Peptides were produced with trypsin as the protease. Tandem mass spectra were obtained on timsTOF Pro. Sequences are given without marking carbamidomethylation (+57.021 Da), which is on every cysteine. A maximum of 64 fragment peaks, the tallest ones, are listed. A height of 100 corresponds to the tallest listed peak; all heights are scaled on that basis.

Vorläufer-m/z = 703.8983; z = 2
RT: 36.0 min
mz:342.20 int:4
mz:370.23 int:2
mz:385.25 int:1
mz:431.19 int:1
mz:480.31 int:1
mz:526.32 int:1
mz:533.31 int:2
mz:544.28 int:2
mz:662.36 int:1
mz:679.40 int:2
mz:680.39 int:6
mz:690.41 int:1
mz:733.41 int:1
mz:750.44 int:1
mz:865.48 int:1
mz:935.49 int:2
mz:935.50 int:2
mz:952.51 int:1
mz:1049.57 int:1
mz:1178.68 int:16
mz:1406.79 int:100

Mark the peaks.
y6 679.40 | y7 +A 750.44 | y9 +AM 952.51 | y10^2 +I 533.31 | y11 +L 1178.68 | b3 +LDL 342.20 | b5 +IA 526.32 | y7-17 733.41 | y9-17 935.49 | p 1406.79

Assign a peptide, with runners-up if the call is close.
LDLIAMAPGRPPR
Reliability: very strong

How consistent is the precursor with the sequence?
The error is -3.1 ppm relative to the theoretical m/z of 703.9005.

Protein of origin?
UPF0102 protein CCNA_00142 (CCNA_00142, B8GXN3), residues 104 to 116.

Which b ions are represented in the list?
b3 and b5.